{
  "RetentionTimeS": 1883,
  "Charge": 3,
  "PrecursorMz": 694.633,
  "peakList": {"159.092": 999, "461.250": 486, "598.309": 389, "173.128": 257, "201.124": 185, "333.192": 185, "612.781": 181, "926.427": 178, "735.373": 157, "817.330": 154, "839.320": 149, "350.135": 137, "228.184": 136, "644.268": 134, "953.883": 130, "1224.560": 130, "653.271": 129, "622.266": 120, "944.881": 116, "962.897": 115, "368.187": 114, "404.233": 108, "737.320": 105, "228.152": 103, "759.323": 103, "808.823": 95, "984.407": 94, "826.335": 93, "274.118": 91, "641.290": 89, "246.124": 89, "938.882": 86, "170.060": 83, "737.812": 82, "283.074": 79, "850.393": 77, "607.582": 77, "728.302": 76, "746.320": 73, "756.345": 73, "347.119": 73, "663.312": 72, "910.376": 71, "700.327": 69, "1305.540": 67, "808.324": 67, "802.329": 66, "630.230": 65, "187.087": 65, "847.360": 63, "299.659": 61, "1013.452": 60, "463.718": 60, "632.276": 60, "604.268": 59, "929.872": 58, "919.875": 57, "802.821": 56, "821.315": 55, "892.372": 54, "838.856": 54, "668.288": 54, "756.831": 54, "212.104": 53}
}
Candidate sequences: no confident match
Measured neutral mass: 2080.877 Da

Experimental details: This one is from Equus caballus. Protein digestion was performed with trypsin. Instrument = Q Exactive HF; fragmentation = HCD.